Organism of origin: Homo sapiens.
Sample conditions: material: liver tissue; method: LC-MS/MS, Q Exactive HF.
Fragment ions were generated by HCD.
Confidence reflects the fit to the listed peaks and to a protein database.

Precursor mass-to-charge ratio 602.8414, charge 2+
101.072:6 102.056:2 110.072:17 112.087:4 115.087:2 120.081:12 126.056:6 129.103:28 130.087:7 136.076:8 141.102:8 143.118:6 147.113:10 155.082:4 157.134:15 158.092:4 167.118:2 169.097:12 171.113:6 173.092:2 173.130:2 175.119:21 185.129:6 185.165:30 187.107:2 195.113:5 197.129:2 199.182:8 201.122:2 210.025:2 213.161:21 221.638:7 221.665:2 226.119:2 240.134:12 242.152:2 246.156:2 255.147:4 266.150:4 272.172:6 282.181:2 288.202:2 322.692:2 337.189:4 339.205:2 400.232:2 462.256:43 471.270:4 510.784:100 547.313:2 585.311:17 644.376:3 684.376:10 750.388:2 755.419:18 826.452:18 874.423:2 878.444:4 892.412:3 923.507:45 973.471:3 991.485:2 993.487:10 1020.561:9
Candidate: ALPPAAVNAQPR 99%
Modifications: none
Elemental formula: C53H89N17O15
Monoisotopic mass: 1203.6724 Da
Share of listed intensity explained: 65%
Backbone bonds with an ion: 10 of 11
Protein: Toll-interacting protein (TOLLIP, Q9H0E2)
Protein's organism: Homo sapiens
Measured neutral mass: 1203.668 Da
Residues whose order the peaks leave open: A1-L2
Fragment ions: 510.784: y10++ | 923.507: y9 | 462.256: y9++ | 175.119: y1 | 755.419: y7 | 826.452: y8 | 585.311: y5 | 157.134: a2 | 169.097: int PA | 240.134: int PAA | 684.376: y6 | 1020.561: y10 | 141.102: int PA-CO | 185.129: b2 | 143.118: int AV-CO | 101.072: imm(Q) | 272.172: y2 | 171.113: int AV | 195.113: int PP | 112.087: imm(R-NH3) | 158.092: y1-NH3 | 255.147: y2-NH3 | 471.270: y4 | 337.189: int PPAA | 266.150: int PPA | 339.205: int PAAV | 400.232: y3 | 282.181: b3 | 167.118: b2-H2O | 242.152: int AAV | 226.119: int QP